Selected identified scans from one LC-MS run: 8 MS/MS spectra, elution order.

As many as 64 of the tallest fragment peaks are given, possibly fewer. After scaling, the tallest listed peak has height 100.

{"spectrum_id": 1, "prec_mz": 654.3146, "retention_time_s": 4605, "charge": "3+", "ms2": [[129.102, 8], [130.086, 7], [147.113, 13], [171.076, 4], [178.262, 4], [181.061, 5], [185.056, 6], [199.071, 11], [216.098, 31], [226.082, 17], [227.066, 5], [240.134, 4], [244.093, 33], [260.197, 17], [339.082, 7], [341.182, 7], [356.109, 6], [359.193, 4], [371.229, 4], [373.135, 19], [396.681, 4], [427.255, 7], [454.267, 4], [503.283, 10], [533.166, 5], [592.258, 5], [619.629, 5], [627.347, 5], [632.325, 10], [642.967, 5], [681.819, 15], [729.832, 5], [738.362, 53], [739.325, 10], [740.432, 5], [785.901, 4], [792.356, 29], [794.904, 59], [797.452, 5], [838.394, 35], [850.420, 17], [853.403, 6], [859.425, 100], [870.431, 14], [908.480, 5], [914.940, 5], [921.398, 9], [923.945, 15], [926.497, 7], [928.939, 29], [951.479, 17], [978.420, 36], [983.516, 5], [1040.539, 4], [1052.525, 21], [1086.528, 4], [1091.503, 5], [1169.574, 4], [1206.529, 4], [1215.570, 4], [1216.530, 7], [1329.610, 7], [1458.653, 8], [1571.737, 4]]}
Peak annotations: 147.113 = y1, 260.197 = y2, 503.283 = y4, 632.325 = y5, 792.356 = y6, 396.681 = y6++, 921.398 = y7, 978.420 = y8, 1091.503 = y9, 1206.529 = y10, 681.819 = y11++, 738.362 = y12++, 794.904 = y13++, 859.425 = y14++, 923.945 = y15++, 244.093 = b2, 373.135 = b3, 870.431 = b7, 983.516 = b8, 1040.539 = b9, 1169.574 = b10, 1329.610 = b11, 1458.653 = b12, 729.832 = b12++, 129.102 = y1-H2O, 130.086 = y1-NH3, 371.229 = y3-H2O, 785.901 = y13-H2O++, 850.420 = y14-H2O++, 914.940 = y15-H2O++, 226.082 = b2-H2O, 227.066 = b2-NH3, 356.109 = b3-NH3, 853.403 = b7-NH3, 216.098 = a2, 533.166 = internal EC(+57.02)EN
Proposed peptide: NEEILRDIGEC(+57.02)ENEIK
Confidence: 99%

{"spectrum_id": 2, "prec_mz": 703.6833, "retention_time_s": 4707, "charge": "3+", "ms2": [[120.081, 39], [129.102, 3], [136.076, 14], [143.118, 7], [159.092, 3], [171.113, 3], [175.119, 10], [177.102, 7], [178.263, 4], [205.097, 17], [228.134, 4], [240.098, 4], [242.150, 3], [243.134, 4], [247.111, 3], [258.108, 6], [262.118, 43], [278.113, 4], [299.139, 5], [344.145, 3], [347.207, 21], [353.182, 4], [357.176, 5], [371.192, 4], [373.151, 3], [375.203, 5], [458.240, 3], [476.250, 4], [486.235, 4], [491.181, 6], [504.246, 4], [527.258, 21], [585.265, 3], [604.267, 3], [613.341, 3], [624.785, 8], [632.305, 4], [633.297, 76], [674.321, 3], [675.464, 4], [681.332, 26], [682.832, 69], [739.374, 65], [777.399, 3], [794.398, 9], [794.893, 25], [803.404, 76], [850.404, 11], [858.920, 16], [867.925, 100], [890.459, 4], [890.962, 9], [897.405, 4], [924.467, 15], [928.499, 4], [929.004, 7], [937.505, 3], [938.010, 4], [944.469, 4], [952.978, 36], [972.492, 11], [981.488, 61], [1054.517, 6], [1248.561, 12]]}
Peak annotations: 175.119 = y1, 681.332 = y5, 897.405 = y7, 527.258 = y8++, 633.297 = y10++, 682.832 = y11++, 739.374 = y12++, 803.404 = y13++, 867.925 = y14++, 924.467 = y15++, 952.978 = y16++, 981.488 = y17++, 205.097 = b2, 262.118 = b3, 375.203 = b4, 504.246 = b5, 632.305 = b6, 1248.561 = y10-NH3, 624.785 = y10-NH3++, 674.321 = y11-NH3++, 794.398 = y13-H2O++, 794.893 = y13-NH3++, 858.920 = y14-H2O++, 944.469 = y16-NH3++, 972.492 = y17-H2O++, 486.235 = b5-H2O, 177.102 = a2, 347.207 = a4, 476.250 = a5, 143.118 = internal GL-CO, 171.113 = internal GL, 228.134 = internal GGL, 240.098 = internal EQ-H2O, 242.150 = internal QI, 243.134 = internal LE, 258.108 = internal EQ, 353.182 = internal LEQ-H2O, 357.176 = internal GGLE, 371.192 = internal LEQ, 585.265 = internal PDRTD, 120.081 = imm F, 136.076 = imm Y
Proposed peptide: FGGLEQIVPDRTDNQYTR
Confidence: 99%

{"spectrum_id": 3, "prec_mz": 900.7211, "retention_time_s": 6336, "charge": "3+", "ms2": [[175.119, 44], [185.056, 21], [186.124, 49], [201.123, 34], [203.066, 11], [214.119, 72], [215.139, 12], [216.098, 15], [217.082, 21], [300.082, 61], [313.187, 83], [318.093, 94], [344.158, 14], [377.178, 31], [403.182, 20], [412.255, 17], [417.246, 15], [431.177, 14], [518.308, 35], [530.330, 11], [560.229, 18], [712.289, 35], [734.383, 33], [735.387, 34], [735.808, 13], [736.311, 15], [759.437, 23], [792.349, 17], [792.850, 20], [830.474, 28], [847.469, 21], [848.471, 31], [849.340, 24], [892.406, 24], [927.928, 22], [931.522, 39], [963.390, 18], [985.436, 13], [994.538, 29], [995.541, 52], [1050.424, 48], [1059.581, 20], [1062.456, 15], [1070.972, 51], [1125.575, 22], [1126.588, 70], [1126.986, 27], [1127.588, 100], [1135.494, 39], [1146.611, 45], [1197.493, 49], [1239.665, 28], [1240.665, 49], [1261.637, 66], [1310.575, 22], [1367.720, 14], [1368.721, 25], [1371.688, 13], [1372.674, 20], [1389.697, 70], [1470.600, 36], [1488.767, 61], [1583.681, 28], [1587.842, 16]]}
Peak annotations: 175.119 = y1, 377.178 = y3, 712.289 = y6, 849.340 = y7, 963.390 = y8, 1050.424 = y9, 1197.493 = y10, 1310.575 = y11, 1470.600 = y12, 735.808 = y12++, 1583.681 = y13, 792.349 = y13++, 892.406 = y15++, 927.928 = y16++, 985.436 = y17++, 1070.972 = y19++, 1135.494 = y20++, 203.066 = b2, 318.093 = b3, 431.177 = b4, 1062.456 = y19-NH3++, 1126.986 = y20-NH3++, 185.056 = b2-H2O, 300.082 = b3-H2O, 403.182 = a4, 736.311 = y12++ isotope, 792.850 = y13++ isotope
Proposed peptide: DSDIEGNDASILC(+57.02)LFSNHGYDSDR
Confidence: 99%

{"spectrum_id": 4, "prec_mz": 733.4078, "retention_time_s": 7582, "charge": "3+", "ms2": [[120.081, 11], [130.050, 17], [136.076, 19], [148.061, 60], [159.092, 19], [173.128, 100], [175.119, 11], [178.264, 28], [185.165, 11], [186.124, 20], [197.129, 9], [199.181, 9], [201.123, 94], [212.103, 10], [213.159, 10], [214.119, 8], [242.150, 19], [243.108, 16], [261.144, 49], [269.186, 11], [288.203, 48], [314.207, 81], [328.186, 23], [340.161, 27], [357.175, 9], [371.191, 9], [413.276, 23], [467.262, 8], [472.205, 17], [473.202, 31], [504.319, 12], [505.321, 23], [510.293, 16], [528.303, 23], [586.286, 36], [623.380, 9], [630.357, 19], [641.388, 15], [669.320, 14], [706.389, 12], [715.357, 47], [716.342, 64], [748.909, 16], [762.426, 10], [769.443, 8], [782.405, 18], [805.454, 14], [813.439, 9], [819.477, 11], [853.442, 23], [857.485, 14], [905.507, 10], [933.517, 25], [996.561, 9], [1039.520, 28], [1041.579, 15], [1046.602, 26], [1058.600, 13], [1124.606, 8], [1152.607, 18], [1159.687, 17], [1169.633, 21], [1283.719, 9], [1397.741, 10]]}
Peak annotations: 669.320 = y6, 782.405 = y7, 853.442 = y8, 1039.520 = y9, 1152.607 = y10, 706.389 = b6, 819.477 = b7, 933.517 = b8, 467.262 = b8++, 1046.602 = b9, 1159.687 = b10, 199.181 = a2, 314.207 = a3, 357.175 = internal IDQ, 136.076 = imm Y, 159.092 = imm W
Proposed peptide: LIDQHVINILWAIYNSASK
Confidence: 90%

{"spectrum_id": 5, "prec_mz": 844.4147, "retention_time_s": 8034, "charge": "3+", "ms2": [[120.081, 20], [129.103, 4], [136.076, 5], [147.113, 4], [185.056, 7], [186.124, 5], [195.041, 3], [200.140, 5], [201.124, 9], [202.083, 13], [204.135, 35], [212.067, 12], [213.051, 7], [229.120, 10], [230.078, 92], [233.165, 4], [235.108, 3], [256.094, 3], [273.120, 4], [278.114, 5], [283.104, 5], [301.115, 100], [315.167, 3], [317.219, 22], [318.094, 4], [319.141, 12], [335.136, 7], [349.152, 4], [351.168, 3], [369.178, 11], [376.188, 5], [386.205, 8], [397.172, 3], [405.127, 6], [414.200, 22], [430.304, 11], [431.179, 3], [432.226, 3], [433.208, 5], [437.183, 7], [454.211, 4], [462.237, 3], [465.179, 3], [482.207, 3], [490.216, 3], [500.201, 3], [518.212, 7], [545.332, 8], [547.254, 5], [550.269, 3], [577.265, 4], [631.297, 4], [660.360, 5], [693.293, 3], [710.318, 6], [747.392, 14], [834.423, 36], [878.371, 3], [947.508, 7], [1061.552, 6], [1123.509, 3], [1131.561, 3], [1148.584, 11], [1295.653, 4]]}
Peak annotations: 147.113 = y1, 204.135 = y2, 317.219 = y3, 430.304 = y4, 545.332 = y5, 660.360 = y6, 747.392 = y7, 834.423 = y8, 947.508 = y9, 1061.552 = y10, 1148.584 = y11, 1295.653 = y12, 230.078 = b2, 301.115 = b3, 414.200 = b4, 577.265 = b5, 1123.509 = b10, 129.103 = y1-H2O, 186.124 = y2-H2O, 1131.561 = y11-NH3, 212.067 = b2-H2O, 213.051 = b2-NH3, 283.104 = b3-H2O, 397.172 = b4-NH3, 878.371 = b8-NH3, 202.083 = a2, 273.120 = a3, 386.205 = a4, 201.124 = internal LS, 229.120 = internal ID, 235.108 = internal FS, 278.114 = internal YN, 315.167 = internal SNL, 318.094 = internal SDD, 319.141 = internal NGF, 335.136 = internal YNG, 349.152 = internal FSN, 376.188 = internal FID, 405.127 = internal SSDD, 431.179 = internal SDDL, 432.226 = internal NGFI, 433.208 = internal GFID, 462.237 = internal NAIY, 482.207 = internal YNGF, 120.081 = imm F, 136.076 = imm Y
Proposed peptide: DNAIYNGFIDIFSNLSSDDLLGK
Confidence: 99%

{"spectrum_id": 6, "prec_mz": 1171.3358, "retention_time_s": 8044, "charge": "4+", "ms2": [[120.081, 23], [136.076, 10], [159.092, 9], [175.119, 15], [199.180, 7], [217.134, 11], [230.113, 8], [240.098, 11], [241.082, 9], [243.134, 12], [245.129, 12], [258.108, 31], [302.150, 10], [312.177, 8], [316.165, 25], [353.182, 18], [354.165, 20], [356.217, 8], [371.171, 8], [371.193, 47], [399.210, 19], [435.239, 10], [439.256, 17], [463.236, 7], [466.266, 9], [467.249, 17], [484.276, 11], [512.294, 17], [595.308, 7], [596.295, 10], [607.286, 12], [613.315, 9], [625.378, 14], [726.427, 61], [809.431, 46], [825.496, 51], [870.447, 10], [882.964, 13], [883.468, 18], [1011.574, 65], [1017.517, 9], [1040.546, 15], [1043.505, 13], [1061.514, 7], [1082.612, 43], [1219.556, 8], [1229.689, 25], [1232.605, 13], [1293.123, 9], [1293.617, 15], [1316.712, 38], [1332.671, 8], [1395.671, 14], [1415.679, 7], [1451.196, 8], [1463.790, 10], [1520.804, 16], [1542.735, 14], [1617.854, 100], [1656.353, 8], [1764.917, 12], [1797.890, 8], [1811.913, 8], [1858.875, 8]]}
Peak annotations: 175.119 = y1, 312.177 = y2, 399.210 = y3, 512.294 = y4, 625.378 = y5, 726.427 = y6, 825.496 = y7, 1011.574 = y8, 1082.612 = y9, 1229.689 = y10, 1316.712 = y11, 1463.790 = y12, 1520.804 = y13, 1617.854 = y14, 809.431 = y14++, 1764.917 = y15, 882.964 = y15++, 1040.546 = y18++, 1656.353 = y29++, 258.108 = b2, 371.193 = b3, 484.276 = b4, 613.315 = b5, 1061.514 = b9, 240.098 = b2-H2O, 241.082 = b2-NH3, 353.182 = b3-H2O, 354.165 = b3-NH3, 466.266 = b4-H2O, 467.249 = b4-NH3, 595.308 = b5-H2O, 596.295 = b5-NH3, 1043.505 = b9-H2O, 1293.123 = b22-H2O++, 1293.617 = b22-NH3++, 1415.679 = b24-NH3++, 1451.196 = b25-NH3++, 230.113 = a2, 217.134 = internal PF-CO, 243.134 = internal EL, 245.129 = internal PF, 302.150 = internal FPG, 316.165 = internal PFA, 356.217 = internal ELI, 463.236 = internal PFAF, 607.286 = internal PGFSFA, 120.081 = imm F, 136.076 = imm Y, 159.092 = imm W, 883.468 = y15++ isotope
Proposed peptide: QELIEFDSVFYNTFSGYLHALQPFAFPGFSFAWVTLLSHR
Confidence: 99%

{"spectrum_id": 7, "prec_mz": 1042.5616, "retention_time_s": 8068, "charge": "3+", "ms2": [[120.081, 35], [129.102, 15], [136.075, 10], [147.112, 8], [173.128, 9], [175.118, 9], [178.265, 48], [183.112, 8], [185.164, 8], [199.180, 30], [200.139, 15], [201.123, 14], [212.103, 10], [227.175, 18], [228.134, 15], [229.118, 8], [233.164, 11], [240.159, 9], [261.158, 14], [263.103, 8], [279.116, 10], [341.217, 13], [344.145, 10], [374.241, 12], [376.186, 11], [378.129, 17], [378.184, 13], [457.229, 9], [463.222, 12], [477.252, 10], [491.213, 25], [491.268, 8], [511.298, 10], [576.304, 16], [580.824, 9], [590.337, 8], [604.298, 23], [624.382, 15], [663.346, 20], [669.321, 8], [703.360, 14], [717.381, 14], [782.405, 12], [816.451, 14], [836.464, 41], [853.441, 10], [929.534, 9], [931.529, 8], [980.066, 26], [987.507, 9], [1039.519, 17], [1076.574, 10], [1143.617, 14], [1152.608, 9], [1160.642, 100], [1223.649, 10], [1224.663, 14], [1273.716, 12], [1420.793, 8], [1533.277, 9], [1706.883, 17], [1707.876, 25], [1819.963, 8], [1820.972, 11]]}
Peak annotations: 147.112 = y1, 261.158 = y2, 374.241 = y3, 511.298 = y4, 624.382 = y5, 836.464 = y7, 1160.642 = y10, 580.824 = y10++, 1273.716 = y11, 1420.793 = y12, 1706.883 = y15, 1819.963 = y16, 227.175 = b2, 457.229 = b4, 604.298 = b5, 717.381 = b6, 929.534 = b8, 129.102 = y1-H2O, 931.529 = y8-H2O, 1143.617 = y10-NH3, 199.180 = a2, 576.304 = a5, 200.139 = internal NL-CO, 201.123 = internal LD-CO, 212.103 = internal PN, 228.134 = internal NL, 229.118 = internal LD, 263.103 = internal DF, 279.116 = internal MF, 344.145 = internal LDD, 376.186 = internal DFI, 378.129 = internal DDF, 378.184 = internal VMF, 477.252 = internal VMFV, 491.213 = internal LDDF, 491.268 = internal LVMF, 120.081 = imm F, 1707.876 = y15 isotope, 1820.972 = y16 isotope
Proposed peptide: ILDDFILVMFVIGNDFLPNLPDLHLNK
Confidence: 98%

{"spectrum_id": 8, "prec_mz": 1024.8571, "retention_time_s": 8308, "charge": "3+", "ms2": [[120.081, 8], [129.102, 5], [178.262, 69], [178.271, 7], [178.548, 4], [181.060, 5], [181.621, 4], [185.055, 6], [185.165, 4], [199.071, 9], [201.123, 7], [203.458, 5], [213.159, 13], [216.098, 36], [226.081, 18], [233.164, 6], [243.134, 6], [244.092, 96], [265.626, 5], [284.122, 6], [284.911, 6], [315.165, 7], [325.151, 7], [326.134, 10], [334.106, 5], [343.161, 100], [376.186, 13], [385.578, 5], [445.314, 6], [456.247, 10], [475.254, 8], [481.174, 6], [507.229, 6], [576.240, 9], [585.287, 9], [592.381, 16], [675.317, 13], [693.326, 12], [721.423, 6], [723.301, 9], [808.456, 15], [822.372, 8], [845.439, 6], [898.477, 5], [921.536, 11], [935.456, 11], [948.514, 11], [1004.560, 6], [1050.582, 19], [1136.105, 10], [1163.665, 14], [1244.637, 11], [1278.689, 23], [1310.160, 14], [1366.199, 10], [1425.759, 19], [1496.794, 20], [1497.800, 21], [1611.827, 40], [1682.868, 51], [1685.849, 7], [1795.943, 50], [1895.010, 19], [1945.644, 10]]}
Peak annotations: 445.314 = y4, 592.381 = y5, 721.423 = y6, 808.456 = y7, 921.536 = y8, 1050.582 = y9, 1163.665 = y10, 1278.689 = y11, 1425.759 = y12, 1496.794 = y13, 1611.827 = y14, 1682.868 = y15, 1795.943 = y16, 898.477 = y16++, 1895.010 = y17, 1004.560 = y18++, 1244.637 = y22++, 244.092 = b2, 343.161 = b3, 456.247 = b4, 585.287 = b5, 129.102 = y1-H2O, 226.081 = b2-H2O, 325.151 = b3-H2O, 326.134 = b3-NH3, 216.098 = a2, 315.165 = a3, 185.165 = internal VL-CO, 201.123 = internal LS, 213.159 = internal VL, 243.134 = internal LE, 334.106 = internal SMD, 376.186 = internal DFL, 475.254 = internal DFLV, 481.174 = internal SMDF, 507.229 = internal MDFL, 120.081 = imm F, 1497.800 = y13 isotope
Proposed peptide: NEVLESMDFLVLADAFDIELSEFGIKK
Confidence: 99%

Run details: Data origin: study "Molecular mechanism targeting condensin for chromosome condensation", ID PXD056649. Species: Saccharomyces cerevisiae. Recorded for this sample: material: recombinant full-length Sgo1 with condensin holo-complex; treatment: BS3 crosslinking; extract: gel band, GluC then trypsin digest. Peptides were generated by digestion with trypsin. The mass spectrometer used for acquisition was Orbitrap Fusion Lumos.